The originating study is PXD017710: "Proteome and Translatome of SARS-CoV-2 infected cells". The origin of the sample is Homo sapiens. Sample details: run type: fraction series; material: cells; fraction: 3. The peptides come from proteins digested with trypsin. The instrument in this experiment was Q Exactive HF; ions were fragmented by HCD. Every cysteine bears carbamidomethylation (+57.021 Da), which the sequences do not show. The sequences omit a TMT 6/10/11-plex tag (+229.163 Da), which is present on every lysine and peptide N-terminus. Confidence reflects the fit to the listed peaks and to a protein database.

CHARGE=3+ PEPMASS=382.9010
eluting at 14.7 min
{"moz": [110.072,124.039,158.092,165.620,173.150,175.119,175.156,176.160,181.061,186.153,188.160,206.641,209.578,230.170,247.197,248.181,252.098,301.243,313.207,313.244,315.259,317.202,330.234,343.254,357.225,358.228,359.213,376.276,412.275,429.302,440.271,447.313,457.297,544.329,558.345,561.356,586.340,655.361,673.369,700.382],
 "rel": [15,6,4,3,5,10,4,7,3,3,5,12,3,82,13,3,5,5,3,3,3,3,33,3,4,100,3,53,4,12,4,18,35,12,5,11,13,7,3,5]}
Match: GGIEGGAK
Assignment confidence: 0.95
Formula: C44[13C]8H89N11[15N]2O15
Precursor error: +0.1 ppm
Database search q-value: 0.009
Neutral mass: 1145.681 Da
Order taken from the database: G1-I3
Peak identities:
* 230.170 = cleaved tag
* 376.276 = y1+
* 457.297 = b3+
* 447.313 = y2+
* 586.340 = b4+
* 429.302 = a3+
* 544.329 = y4-NH3+
* 561.356 = y4+
* 558.345 = a4+
* 700.382 = b6+
* 673.369 = y5-NH3+